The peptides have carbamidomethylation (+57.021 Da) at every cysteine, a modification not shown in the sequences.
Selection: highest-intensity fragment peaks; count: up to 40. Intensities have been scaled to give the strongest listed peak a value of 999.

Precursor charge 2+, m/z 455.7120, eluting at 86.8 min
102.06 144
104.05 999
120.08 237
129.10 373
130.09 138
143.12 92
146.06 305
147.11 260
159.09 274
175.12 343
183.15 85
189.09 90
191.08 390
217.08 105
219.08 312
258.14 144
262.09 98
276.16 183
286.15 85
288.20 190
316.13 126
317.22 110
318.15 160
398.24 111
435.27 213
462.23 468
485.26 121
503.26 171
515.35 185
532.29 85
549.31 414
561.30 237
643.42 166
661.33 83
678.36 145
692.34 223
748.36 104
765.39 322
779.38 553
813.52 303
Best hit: MSMVWEK
How sure: almost certain
Next best: none
Error: +0.7 ppm
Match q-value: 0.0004
Protein: Dihydropyrimidinase-related protein 4 (DPYSL4, O14531)
Location: 362-368
Neutral mass: 909.409 Da
Order not shown by the fragments: none
Peak assignments: E immonium 102.06 | M immonium 104.05 | y1-H2O 129.10 | y1-NH3 130.09 | y1 147.11 | W immonium 159.09 | a2 191.08 | b2 219.08 | y2-H2O 258.14 | y2 276.16 | int VW 286.15 | int WE 316.13 | int SMV 318.15 | y3 462.23 | y4 561.30 | y5 692.34 | y6 779.38

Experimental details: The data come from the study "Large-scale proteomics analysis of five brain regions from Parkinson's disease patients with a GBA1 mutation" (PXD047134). Sampled organism(s): Homo sapiens. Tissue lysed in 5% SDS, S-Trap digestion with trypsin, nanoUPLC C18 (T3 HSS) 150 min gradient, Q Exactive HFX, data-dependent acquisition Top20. Conditions of this sample: material: brain tissue; clinical group: idiopathic Parkinson's disease. enzyme=trypsin. Dissociation method: HCD.